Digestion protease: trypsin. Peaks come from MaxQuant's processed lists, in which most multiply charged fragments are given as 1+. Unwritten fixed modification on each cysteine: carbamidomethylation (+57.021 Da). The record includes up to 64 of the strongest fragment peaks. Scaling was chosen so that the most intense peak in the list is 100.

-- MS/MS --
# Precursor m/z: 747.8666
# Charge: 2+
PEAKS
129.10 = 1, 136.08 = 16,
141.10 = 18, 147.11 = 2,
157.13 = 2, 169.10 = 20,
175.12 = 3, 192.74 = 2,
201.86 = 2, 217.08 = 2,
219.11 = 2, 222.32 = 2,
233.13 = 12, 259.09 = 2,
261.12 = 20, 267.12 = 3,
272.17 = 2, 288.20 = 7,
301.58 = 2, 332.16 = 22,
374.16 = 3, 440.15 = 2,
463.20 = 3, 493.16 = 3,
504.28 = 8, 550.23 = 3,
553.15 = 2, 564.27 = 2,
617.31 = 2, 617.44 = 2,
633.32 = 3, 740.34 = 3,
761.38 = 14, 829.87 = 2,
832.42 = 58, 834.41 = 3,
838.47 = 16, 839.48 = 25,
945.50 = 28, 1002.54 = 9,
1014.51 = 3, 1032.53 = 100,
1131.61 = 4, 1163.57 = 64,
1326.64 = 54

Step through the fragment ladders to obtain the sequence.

Precursor record: m/z 747.8666 | charge 2+ | neutral mass 1493.719 Da.

For the y series, read from the C-terminus and start from water plus a proton (19.018):
y1 175.12: +156.10 = R
y2 288.20: +113.08 = L/I
y4 504.28: +216.08 = a gap that may be D + T, or E + S (this step gives no order)
y5 633.32: +129.04 = E
y6 761.38: +128.06 = Q
y7 832.42: +71.04 = A
y8 945.50: +113.08 = L/I
y9 1032.53: +87.03 = S
y10 1163.57: +131.04 = M
y11 1326.64: +163.07 = Y
Step from the final y ion to the whole peptide (MH+): 168.09 = a gap that may be A + P (this step gives no order)

b ladder, starting at 1.007 for a proton, read from the N-terminus:
b2 169.10: +168.09 = a gap that may be A + P (this step gives no order)
b3 332.16: +163.06 = Y
b4 463.20: +131.04 = M
b5 550.23: +87.03 = S

Combined: [168.09 Da]YMSLAQE[216.08 Da]LR. These steps give only the mass of each gap. Each L may be isoleucine.

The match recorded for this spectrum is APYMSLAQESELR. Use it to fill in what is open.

AP accounts for the 168.09 gap (calc. 168.090).
SE accounts for the 216.08 gap (calc. 216.075).
Its calculated mass is 1493.718 Da, and the precursor gives 1493.719.

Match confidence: 99%
Peak assignments:
1032.53: y9
1163.57: y10
832.42: y7
1326.64: y11
945.50: y8
332.16: b3
169.10: b2
261.12: PY internal
141.10: a2
136.08: imm. Y
761.38: y6
233.13: PY-CO internal
504.28: y4
288.20: y2
175.12: y1
633.32: y5
550.23: b5
463.20: b4
217.08: ES internal